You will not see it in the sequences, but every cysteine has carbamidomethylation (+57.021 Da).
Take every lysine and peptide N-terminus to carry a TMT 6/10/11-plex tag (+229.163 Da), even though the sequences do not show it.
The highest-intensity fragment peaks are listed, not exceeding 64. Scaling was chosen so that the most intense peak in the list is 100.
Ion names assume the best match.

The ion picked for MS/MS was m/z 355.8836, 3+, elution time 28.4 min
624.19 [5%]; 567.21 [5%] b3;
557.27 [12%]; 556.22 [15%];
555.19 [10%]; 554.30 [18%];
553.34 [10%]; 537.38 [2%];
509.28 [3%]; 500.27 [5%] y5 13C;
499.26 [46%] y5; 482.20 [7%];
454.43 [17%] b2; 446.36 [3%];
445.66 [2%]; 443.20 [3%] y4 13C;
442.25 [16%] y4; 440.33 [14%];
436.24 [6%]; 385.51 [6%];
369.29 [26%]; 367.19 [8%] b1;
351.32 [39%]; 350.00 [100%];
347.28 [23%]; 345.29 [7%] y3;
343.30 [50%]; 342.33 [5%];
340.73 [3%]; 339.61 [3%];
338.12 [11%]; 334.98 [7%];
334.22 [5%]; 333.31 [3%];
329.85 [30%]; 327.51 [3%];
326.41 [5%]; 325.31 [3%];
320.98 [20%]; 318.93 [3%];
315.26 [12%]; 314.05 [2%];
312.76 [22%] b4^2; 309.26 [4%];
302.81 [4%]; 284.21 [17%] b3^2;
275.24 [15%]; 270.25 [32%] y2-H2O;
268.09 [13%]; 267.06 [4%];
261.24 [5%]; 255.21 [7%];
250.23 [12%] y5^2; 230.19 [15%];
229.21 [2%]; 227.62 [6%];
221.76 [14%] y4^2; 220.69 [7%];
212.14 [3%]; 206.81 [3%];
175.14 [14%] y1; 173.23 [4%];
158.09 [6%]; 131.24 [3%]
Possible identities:
#1 HSLGPGLR - 99%
Theoretical neutral mass: 1064.6294 Da | Precursor error: -0.4 ppm | Explained intensity: 28% | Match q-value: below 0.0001 | Source protein: Lysine-specific demethylase 2B (Kdm2b, Q6P1G2) | Organism: Mus musculus | Neutral mass: 1064.629 Da | Order not shown by the fragments: G6-L7

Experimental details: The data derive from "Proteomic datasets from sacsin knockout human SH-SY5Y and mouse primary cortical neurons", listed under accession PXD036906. Sample organism: Mus musculus. The protease used was trypsin. For these spectra the fragmentation method was CID. Fragment tolerance: 0.5 m/z.